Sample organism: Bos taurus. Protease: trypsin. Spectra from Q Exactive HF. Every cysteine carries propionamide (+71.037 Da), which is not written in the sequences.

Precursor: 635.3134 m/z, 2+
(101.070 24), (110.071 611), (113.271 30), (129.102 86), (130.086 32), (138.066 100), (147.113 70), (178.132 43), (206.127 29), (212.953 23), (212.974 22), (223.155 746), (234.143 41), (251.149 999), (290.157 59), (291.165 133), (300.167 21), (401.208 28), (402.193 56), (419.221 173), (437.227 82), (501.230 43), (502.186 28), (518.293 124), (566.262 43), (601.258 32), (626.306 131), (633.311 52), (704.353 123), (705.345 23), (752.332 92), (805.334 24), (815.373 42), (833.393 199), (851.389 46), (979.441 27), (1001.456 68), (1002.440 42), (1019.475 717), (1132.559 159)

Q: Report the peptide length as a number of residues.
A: The peptide has 11 residues.

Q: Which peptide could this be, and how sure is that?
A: HLWEADVQGSK (almost certain)

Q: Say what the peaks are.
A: immonium Q = 101.070, immonium H = 110.071, y1-H2O = 129.102, y1-NH3 = 130.086, y1 = 147.113, a2 = 223.155, y2 = 234.143, b2 = 251.149, y3 = 291.165, internal LW = 300.167, y4-H2O = 401.208, y4-NH3 = 402.193, y4 = 419.221, b3 = 437.227, y9-H2O++ = 501.230, y5 = 518.293, b4 = 566.262, p-H2O++ = 626.306, y6 = 633.311, y7 = 704.353, b6 = 752.332, y8-H2O = 815.373, y8 = 833.393, b7 = 851.389, b8 = 979.441, y9-H2O = 1001.456, y9-NH3 = 1002.440, y9 = 1019.475, y10 = 1132.559

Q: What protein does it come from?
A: Argininosuccinate lyase (ASL, Q3SZJ0), residues 33 to 43.

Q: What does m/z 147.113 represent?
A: The signal at m/z 147.113 corresponds to y1, namely the last residue (K), charge 1+.

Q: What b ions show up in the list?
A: b2, b3, b4, b6, b7 and b8.

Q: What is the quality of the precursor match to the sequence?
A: The calculated m/z comes out at 635.3148, for an error of -2.1 ppm.